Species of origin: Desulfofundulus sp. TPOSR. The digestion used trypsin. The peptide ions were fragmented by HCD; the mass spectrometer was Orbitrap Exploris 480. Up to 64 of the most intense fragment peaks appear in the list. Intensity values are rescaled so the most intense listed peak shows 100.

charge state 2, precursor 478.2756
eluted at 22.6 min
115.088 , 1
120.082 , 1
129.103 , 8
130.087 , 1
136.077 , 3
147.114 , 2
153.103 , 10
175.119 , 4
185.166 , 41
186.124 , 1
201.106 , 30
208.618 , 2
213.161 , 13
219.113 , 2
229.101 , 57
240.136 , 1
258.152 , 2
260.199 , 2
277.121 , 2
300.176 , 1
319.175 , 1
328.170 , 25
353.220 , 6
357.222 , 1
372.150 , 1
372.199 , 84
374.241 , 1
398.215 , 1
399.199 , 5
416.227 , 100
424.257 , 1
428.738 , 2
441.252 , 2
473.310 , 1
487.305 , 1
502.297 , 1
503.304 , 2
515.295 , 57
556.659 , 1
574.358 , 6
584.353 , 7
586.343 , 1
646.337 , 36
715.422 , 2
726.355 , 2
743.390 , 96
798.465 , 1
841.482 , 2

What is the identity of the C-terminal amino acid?
R (arginine).

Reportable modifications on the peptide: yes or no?
No, nothing to report.

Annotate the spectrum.
175.119 [y1] | 319.175 [y3] | 416.227 [y4] | 208.618 [y4 2+] | 515.295 [y5] | 258.152 [y5 2+] | 646.337 [y6] | 743.390 [y7] | 372.199 [y7 2+] | 428.738 [y8 2+] | 213.161 [b2] | 441.252 [b4] | 398.215 [y4-H2O] | 399.199 [y4-NH3] | 726.355 [y7-NH3] | 185.166 [a2] | 201.106 [int(PM-CO)] | 229.101 [int(PM)] | 328.170 [int(PMV)]

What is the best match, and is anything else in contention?
VLPMVPSGR (prob. 99%)

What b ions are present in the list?
b2 and b4.

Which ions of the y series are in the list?
y1, y3, y4, y5, y6, y7 and y8.

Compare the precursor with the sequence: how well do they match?
Theory gives m/z 478.2733; the error is then +4.8 ppm.